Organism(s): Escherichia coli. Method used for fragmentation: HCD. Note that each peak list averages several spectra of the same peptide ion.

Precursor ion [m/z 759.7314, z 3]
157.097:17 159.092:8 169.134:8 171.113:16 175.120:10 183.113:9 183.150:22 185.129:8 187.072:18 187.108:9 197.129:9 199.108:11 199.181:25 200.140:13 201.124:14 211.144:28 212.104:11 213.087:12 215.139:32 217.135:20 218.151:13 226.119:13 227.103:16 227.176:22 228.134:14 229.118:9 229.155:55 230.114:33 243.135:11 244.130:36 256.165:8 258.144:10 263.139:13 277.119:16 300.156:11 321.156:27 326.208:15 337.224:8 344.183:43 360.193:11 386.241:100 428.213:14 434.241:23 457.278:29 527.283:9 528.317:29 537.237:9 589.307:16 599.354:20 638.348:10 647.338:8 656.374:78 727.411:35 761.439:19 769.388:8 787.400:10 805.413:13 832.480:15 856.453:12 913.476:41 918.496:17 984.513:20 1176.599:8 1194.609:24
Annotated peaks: 187.108 b2 | 200.140 y2-H2O | 201.124 y2-NH3 | 218.151 y2 | 228.134 int. VAG | 258.144 int. GSL | 300.156 int. EVA | 386.241 y4 | 457.278 y5 | 527.283 b6-H2O | 528.317 y6 | 537.237 int. M(ox)IFE | 599.354 y7 | 656.374 y8 | 727.411 y9 | 787.400 b8-H2O | 805.413 b8 | 856.453 y10 | 913.476 y11 | 918.496 b9 | 984.513 y12 | 1176.599 b11-H2O | 1194.609 b11
Sequences that fit: {"VSTGSLIM(ox)IFEVAGEAGAAAPAAK": "99%"}
Elemental formula: C100H165N25O33S; Monoisotopic mass: 2276.1722 Da; Backbone bonds with an ion: 14 of 23; Residues the ladder does not order: V1-S2, T3-M8, F10-E11, P21-A22, A23-K24